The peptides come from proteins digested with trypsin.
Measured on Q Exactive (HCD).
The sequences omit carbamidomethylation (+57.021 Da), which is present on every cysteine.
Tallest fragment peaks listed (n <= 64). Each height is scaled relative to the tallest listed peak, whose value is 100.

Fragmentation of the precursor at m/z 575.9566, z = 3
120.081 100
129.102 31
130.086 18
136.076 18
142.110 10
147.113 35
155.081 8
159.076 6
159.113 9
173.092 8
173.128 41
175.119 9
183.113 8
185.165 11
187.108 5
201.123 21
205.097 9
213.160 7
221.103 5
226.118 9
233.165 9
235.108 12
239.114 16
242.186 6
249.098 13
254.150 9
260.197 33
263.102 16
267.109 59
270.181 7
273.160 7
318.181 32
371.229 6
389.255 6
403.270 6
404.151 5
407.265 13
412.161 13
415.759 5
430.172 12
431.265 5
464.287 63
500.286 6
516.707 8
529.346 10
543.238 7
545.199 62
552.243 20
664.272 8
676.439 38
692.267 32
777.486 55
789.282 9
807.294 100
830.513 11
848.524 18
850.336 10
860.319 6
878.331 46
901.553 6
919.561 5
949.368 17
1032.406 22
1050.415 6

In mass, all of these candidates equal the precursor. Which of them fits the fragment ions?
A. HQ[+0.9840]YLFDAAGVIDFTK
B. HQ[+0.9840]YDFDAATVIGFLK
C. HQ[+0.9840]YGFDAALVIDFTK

Final answer: B, HQ[+0.9840]YDFDAATVIGFLK. For the b and y ions, the match counts are 3 for A, 17 for B and 3 for C.

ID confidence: 0.98
Peak identities: 120.081 is imm(F) | 129.102 is y1-H2O+ | 130.086 is y1-NH3+ | 136.076 is imm(Y) | 147.113 is y1+ | 155.081 is internal AT-H2O | 173.092 is internal AT | 173.128 is internal TV-CO | 183.113 is internal TV-H2O | 185.165 is internal VI-CO | 201.123 is internal TV | 205.097 is internal GF | 213.160 is internal VI | 235.108 is internal DF-CO | 239.114 is a2+ | 242.186 is y2-H2O+ | 249.098 is b2-H2O+ | 260.197 is y2+ | 263.102 is internal DF | 267.109 is b2+ | 270.181 is internal VIG | 318.181 is internal IGF | 371.229 is internal TVIG | 389.255 is y3-H2O+ | 404.151 is b6++ | 407.265 is y3+ | 412.161 is b3-H2O+ | 415.759 is y8-H2O++ | 430.172 is b3+ | 431.265 is internal IGFL | 464.287 is y4+ | 516.707 is b9-H2O++ | 545.199 is b4+ | 664.272 is a5+ | 676.439 is y6+ | 692.267 is b5+ | 777.486 is y7+ | 789.282 is b6-H2O+ | 807.294 is b6+ | 830.513 is y8-H2O+ | 848.524 is y8+ | 850.336 is a7+ | 860.319 is b7-H2O+ | 878.331 is b7+ | 901.553 is y9-H2O+ | 919.561 is y9+ | 949.368 is b8+ | 1032.406 is b9-H2O+ | 1050.415 is b9+